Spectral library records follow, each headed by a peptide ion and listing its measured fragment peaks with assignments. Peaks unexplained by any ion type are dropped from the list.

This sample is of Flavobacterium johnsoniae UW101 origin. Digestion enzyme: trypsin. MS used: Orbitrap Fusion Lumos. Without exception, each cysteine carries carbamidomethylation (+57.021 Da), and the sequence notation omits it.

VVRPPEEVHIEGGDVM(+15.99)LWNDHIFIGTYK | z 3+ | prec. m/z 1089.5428
1613.812, 4.3% "b15"
1589.798, 4.1% "y13-CH4SO"
1514.747, 25.3% "b14"
1506.766, 6.3% "y12"
1399.721, 4.5% "b13"
1393.680, 12.7% "y11"
1285.680, 13.3% "b11"
1257.684, 5.8% "a11"
1213.572, 5.7% "b21 2+"
1207.599, 15.9% "y10"
1190.572, 4.9% "y10-NH3"
1156.639, 16.5% "b10"
1128.644, 12.3% "a10"
1093.561, 5.9% "y9"
1043.555, 36.1% "b9"
1015.562, 12.7% "a9"
978.534, 14.2% "y8"
937.471, 4.9% "b17 2+"
906.498, 100.0% "b8"
880.929, 19.5% "b16 2+"
878.503, 19.3% "a8"
841.476, 8.2% "y7"
807.427, 75.3% "b7"
779.435, 4.9% "a7"
757.878, 54.6% "b14 2+"
728.393, 29.1% "y6"
710.382, 6.8% "y6-H2O"
700.366, 5.9% "b13 2+"
689.324, 5.9% "internal-PPEEVH"
678.389, 11.6% "b6"
671.853, 4.6% "b12 2+"
643.344, 18.0% "b11 2+"
581.326, 14.0% "y5"
578.824, 17.6% "b10 2+"
522.282, 61.3% "b9 2+"
480.217, 6.0% "internal-NDHI"
468.242, 27.3% "y4"
450.232, 9.1% "y4-H2O"
411.221, 6.8% "y3"
367.134, 6.5% "internal-NDH"
366.175, 5.6% "internal-EVH"
355.243, 28.0% "b3"
310.174, 16.7% "y2"
251.149, 7.1% "internal-HI"
223.154, 6.2% "internal-HI-CO"
171.148, 4.1% "a2"
159.090, 4.5% "Imm-W"
ID confidence: 99%